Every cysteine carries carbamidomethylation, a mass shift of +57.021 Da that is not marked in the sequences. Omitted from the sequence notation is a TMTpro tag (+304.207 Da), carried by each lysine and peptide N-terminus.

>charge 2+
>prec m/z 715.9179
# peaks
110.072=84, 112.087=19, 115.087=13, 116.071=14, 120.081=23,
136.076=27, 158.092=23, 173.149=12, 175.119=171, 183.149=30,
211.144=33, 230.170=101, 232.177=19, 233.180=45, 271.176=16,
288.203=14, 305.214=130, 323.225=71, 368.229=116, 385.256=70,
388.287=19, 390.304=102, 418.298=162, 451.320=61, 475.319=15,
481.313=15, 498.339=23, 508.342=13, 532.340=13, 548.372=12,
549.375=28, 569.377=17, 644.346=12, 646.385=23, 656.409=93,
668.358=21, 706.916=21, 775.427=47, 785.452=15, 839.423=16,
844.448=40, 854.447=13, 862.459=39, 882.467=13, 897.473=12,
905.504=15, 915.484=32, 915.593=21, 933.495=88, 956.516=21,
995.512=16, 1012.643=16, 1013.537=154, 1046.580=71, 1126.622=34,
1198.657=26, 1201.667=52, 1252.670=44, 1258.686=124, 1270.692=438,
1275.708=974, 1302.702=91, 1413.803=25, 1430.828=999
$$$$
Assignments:
  1430.83 p
  175.12 y1
  418.30 b1
  1013.54 y10
  305.21 whole tag
  368.23 y3-NH3
  390.30 a1
  656.41 y6
  933.50 b7
  1046.58 b8
  385.26 y3
  775.43 b5
  844.45 b6-H2O
  862.46 b6
  915.48 b7-H2O
  498.34 y4
  158.09 y1-NH3
  646.39 b4
  706.92 p-H2O^2+
  956.52 y9
  112.09 imm R-NH3
  569.38 y5
  271.18 y2-NH3
  481.31 y4-NH3
  785.45 y7
  905.50 a7
  475.32 b2
  288.20 y2
  532.34 b3
  882.47 y8-NH3
Proposed sequence: IGGNESALPLR, 99%
Monoisotopic mass: 1429.8214 Da | Precursor mass error: -0.1 ppm | Intensity explained: 50% | Backbone bonds with an ion: 10 of 10 | Protein: 2-oxoglutarate dehydrogenase complex component E1 (OGDH, A0A9F2NUW0) | Species: Python bivittatus | Precursor neutral mass: 1429.821 Da | Residues whose order the peaks leave open: none

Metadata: The sample material stems from Python bivittatus. Cleavage enzyme: trypsin. MS used: Q Exactive HF-X. Where isotope peaks gave a fragment's charge, it was converted to its singly charged m/z.